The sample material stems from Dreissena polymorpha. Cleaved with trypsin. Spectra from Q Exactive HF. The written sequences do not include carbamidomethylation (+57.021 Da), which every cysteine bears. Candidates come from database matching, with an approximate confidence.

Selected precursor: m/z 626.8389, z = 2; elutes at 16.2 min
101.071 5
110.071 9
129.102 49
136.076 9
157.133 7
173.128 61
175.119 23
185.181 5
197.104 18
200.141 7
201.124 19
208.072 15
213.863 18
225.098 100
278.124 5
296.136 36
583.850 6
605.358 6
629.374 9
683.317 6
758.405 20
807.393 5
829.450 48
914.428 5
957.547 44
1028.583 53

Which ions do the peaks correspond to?
110.071,imm. H
175.119,y1
197.104,a2
200.141,int AK
225.098,b2
278.124,b3-H2O
296.136,b3
629.374,y5
829.450,y7
957.547,y8
1028.583,y9

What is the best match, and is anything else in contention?
SHAKAEININR
Assignment confidence: 99%